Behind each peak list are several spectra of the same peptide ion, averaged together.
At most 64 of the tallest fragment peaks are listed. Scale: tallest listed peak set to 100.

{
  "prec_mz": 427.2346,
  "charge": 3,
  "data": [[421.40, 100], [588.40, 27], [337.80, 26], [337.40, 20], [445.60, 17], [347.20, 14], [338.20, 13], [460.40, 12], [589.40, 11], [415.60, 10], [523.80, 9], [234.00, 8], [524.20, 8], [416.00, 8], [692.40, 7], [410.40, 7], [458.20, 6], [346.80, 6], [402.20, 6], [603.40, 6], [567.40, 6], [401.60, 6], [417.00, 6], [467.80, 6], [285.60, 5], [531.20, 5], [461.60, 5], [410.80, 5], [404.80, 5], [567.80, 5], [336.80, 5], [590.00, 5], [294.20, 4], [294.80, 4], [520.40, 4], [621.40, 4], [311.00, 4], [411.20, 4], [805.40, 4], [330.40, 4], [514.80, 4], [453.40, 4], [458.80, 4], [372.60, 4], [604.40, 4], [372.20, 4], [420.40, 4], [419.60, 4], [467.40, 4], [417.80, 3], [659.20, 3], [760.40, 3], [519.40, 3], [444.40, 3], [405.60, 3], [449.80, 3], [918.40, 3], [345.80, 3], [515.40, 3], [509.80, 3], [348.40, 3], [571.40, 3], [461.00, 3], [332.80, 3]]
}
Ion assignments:
| m/z | ion |
|---|---|
| 234.00 | y2 +SK |
| 347.20 | y3 +L |
| 460.40 | y4 +L |
| 588.40 | y5 +Q |
| 760.40 | y7 +TA |
| 445.60 | y8^2 +E |
| 621.40 | b5 |
| 692.40 | b6 +A |
| 523.80 | b9^2 +QLL |
| 337.80 | b6-18^2 |
| 421.40 | p-18^3 |
| 589.40 | y5 isotope |
Candidate: KDFETAQLLSK
ID confidence: firm, 99%
Also possible: none in contention
Mods: none | Calculated mass: 1278.6820 Da | Order not fixed by the main ion series: K1-F3, S10-K11

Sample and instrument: The sample under study is from Danio rerio. The data were collected using CID fragmentation. Low-resolution MS/MS; allow 0.5 m/z on fragment masses.